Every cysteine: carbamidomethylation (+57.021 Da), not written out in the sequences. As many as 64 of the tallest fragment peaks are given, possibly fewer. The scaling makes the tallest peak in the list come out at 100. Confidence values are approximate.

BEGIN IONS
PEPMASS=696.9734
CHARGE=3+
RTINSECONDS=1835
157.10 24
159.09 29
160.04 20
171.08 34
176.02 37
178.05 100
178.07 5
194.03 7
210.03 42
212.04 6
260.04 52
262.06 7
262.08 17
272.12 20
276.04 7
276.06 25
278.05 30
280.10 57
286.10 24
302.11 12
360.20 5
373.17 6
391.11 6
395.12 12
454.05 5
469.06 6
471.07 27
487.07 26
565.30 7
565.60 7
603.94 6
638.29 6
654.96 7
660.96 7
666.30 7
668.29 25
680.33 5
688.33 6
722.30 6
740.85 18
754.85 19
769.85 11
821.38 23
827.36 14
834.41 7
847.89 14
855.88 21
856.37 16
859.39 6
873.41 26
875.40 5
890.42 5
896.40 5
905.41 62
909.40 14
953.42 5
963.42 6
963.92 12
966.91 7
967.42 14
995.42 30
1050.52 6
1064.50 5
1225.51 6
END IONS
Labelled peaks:
  280.10 y2 +CT
  395.12 y3 +D
  909.40 y14^2
  966.91 y15^2 +D
  995.42 y16^2 +G
  157.10 b2 +VG
  272.12 b3 +D
  373.17 b4 +T
  821.38 b7 +YER
  754.85 b13^2
  847.89 b14^2 +W
  905.41 b15^2 +D
  262.08 y2-H2O
  963.42 y16-CH4SO^2
  896.40 b15-H2O^2
  688.33 int. PKDSM(+15.99)I
  159.09 W immonium
  963.92 y16-CH4SO^2 iso1
  967.42 y15^2 iso1
Sequence: VGDTYERPKDSM(+15.99)IWDCT
Estimated confidence: fair, 80%
Alternative assignments: VGDTYERP(+15.99)KDSMIWDCT (speculative, 15%)
Species: Homo sapiens

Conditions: The sample analysed here came from Homo sapiens. Cleavage enzyme: trypsin. MS2 fragmentation method: HCD.